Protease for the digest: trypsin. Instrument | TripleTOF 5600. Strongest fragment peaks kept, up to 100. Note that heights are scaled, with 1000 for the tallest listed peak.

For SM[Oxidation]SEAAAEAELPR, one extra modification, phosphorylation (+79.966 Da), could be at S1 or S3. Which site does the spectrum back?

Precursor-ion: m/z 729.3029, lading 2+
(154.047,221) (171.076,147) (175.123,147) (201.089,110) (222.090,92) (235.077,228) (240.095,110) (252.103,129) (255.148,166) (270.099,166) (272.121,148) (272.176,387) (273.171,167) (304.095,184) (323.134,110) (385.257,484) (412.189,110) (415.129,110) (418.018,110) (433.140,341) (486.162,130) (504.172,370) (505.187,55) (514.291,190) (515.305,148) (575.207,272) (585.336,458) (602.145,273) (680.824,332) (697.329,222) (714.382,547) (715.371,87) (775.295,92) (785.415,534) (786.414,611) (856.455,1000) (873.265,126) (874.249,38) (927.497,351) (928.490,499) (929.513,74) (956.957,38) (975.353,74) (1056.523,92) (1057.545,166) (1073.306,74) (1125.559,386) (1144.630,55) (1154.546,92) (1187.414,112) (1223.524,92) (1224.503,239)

The modification resides on S3; written in full, SM[Oxidation]S[Phospho]EAAAEAELPR. It is S3, and not S1, that fits b2 at 235.077 and y11 at 1223.524.

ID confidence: confident
Fragment ions:
mz,ion
856.455,y8
714.382,y6
785.415,y7
385.257,y3
585.336,y5
272.176,y2
1125.559,y11-H3PO4
504.172,b5-H3PO4
927.497,y9
433.140,b4-H3PO4
602.145,b5
575.207,b6-H3PO4
235.077,b2
514.291,y4
304.095,b3-H3PO4
255.148,y2-NH3
171.076,b2-CH4SO
873.265,b8
201.089,int(EA)
775.295,b8-H3PO4
1056.523,y10
1223.524,y11
975.353,b10-H3PO4